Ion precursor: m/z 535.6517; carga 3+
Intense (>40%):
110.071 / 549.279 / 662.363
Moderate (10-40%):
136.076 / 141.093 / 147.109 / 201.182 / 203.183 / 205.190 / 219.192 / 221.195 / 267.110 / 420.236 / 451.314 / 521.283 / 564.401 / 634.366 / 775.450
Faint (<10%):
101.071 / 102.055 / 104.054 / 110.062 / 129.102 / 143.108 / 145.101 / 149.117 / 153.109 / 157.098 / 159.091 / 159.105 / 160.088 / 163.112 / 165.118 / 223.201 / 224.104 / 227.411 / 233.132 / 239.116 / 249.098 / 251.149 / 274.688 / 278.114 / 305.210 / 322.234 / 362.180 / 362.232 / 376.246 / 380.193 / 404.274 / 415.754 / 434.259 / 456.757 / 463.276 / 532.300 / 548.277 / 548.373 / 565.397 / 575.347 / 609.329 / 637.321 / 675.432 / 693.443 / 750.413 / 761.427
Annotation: 110.071 = imm(H), 662.363 = b3, 549.279 = b2, 451.314 = y1, 420.236 = b1, 775.450 = b4, 564.401 = y2, 634.366 = a3, 521.283 = b6^2, 267.110 = int(HE), 693.443 = y3, 305.210 = intact tag, 415.754 = y4^2, 456.757 = b5^2, 249.098 = int(HE-H2O), 102.055 = imm(E), 675.432 = y3-H2O, 362.180 = int(IHE-H2O), 380.193 = int(IHE), 251.149 = int(IH)
Best hit: (itraq8)-DELIHELK(itraq8)
Match probability: 0.99
Competing matches: none
Modified residues: an iTRAQ 8-plex tag on the N-terminus and an iTRAQ 8-plex tag on K8
Error: -3.9 ppm
Explained intensity: 55%
Backbone bonds with an ion: 7 of 7
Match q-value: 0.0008
Organism: Capra hircus
Observed mass: 1603.933 Da
Stretches of unproven order: none

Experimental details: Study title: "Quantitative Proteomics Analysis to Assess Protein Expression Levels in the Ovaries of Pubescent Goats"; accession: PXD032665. Species sampled: Capra hircus. Sample conditions: strain: Anhui white goat; material: ovary; itraq mix: prepubertal and pubertal ovaries. Digested with trypsin. Recorded on Q Exactive HF.